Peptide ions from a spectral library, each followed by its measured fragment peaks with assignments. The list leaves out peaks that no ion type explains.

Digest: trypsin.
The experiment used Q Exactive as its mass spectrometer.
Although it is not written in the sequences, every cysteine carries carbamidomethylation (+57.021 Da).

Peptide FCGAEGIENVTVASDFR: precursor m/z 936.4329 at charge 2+
175.118;389 y(1) / 289.096;241 int(CGA) / 308.106;387 b(2) /
322.187;933 y(2) / 365.127;377 b(3) / 436.164;412 b(4) /
595.282;694 y(5) / 795.400;1000 y(7) / 894.474;330 y(8) /
1008.510;954 y(9) / 1137.553;726 y(10) / 1250.633;423 y(11) /
1307.659;929 y(12) / 1436.690;373 y(13) / 1564.764;501 y(15)
Probability: 99%

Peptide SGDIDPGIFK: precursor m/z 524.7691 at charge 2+
143.118;43 int(GI-28) / 145.061;200 b(2) / 147.113;80 y(1) /
155.081;10 int(PG) / 171.112;41 int(GI) / 201.123;268 int(DI-28) /
229.118;74 int(DI) / 242.077;16 b(3)-18 / 260.087;567 b(3) /
268.165;76 int(PGI) / 270.108;20 int(DPG) / 294.181;196 y(2) /
344.145;18 int(DID) / 383.193;11 int(IDPG) / 407.265;20 y(3) /
415.232;19 int(PGIF) / 561.339;1000 y(5) / 676.366;206 y(6) /
789.450;70 y(7) / 904.479;98 y(8) / 961.494;22 y(9)
Probability: 99%